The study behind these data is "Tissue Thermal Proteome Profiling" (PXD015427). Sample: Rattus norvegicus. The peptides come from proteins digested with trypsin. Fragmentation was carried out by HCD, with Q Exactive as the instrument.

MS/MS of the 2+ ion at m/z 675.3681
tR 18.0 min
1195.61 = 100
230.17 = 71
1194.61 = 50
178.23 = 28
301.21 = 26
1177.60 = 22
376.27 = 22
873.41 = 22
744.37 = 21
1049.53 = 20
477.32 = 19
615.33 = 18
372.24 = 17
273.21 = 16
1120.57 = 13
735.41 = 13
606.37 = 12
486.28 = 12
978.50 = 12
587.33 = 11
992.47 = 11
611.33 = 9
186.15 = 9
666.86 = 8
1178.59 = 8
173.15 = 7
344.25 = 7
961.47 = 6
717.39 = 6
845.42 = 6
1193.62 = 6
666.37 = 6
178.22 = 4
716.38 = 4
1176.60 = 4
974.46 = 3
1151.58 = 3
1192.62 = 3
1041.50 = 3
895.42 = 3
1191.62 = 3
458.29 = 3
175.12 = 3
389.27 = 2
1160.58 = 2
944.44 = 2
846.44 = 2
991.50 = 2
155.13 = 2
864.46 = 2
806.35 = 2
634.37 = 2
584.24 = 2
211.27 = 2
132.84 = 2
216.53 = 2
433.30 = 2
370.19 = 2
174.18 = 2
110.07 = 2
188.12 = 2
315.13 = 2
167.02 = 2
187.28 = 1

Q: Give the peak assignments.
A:
- 376.27: y1
- 477.32: y2
- 606.37: y3
- 735.41: y4
- 978.50: y6
- 1049.53: y7
- 301.21: b1
- 372.24: b2
- 486.28: b3
- 615.33: b4
- 744.37: b5
- 873.41: b6
- 974.46: b7
- 846.44: y5-H2O
- 961.47: y6-NH3
- 273.21: a1
- 344.25: a2
- 458.29: a3
- 587.33: a4
- 716.38: a5
- 845.42: a6
- 666.37: prec-H2O 2+
- 666.86: prec-NH3 2+
- 315.13: int ANE
- 230.17: intact tag

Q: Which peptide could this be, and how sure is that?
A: (+229.16)-AANEEETK(+229.16) (confident, 99%)

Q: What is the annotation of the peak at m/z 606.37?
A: m/z 606.37 is y3: the last 3 residues (ETK), charge 1+.